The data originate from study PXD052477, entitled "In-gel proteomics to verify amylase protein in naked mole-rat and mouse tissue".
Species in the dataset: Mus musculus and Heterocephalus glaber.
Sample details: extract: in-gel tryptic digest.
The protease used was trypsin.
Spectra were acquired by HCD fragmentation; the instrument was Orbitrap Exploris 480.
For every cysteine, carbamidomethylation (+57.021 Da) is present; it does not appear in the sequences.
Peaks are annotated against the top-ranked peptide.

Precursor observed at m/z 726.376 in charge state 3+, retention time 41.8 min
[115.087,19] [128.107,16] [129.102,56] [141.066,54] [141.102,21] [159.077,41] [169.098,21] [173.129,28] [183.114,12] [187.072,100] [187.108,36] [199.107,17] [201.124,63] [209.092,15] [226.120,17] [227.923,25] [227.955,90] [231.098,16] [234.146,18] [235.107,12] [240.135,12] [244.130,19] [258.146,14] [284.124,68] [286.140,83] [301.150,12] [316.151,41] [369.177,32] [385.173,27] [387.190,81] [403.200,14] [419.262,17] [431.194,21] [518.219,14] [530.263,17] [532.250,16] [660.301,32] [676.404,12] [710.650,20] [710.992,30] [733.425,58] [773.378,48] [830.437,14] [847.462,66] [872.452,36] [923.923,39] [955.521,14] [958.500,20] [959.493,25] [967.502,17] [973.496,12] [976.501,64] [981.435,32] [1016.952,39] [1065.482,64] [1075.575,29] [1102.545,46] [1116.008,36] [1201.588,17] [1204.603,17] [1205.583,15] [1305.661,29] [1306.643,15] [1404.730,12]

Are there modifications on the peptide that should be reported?
None.

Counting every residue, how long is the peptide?
It has 21 residues.

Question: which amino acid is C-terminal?
Lysine [K].

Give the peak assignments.
y4 = 419.262, y7 +GSL = 676.404, y8 +G = 733.425, y9 +N = 847.462, y10 +E = 976.501, y11 +V = 1075.575, y12 +E = 1204.603, y13 +T = 1305.661, y14 +V = 1404.730, y19^2 = 967.502, b2 +DK = 244.130, b3 +G = 301.150, b6 +PDF = 660.301, b7 +L = 773.378, b7^2 = 387.190, b8 +V = 872.452, b9 +T = 973.496, b10 +E = 1102.545, b11 +V = 1201.588, y1-H2O = 129.102, y9-NH3 = 830.437, y10-H2O = 958.500, y10-NH3 = 959.493, b2-H2O = 226.120, b3-NH3 = 284.124, internal GSL-H2O = 240.135, internal GSL = 258.146

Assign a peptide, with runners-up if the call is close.
DKGPDFLVTEVENGGSLGSKK
ID confidence: 99%
Lower-ranked matches: none in contention

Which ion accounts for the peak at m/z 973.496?
m/z 973.496 represents b9, namely the first 9 residues (DKGPDFLVT), charge 1+.

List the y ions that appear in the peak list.
y4, y7, y8, y9, y10, y11, y12, y13, y14 and y19.

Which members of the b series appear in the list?
b2, b3, b6, b7, b8, b9, b10 and b11.

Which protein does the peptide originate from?
Pyruvate kinase (GW7_06053, G5BHB1, Heterocephalus glaber), residues 278 to 298; the same sequence is also encoded elsewhere (other genes: 1).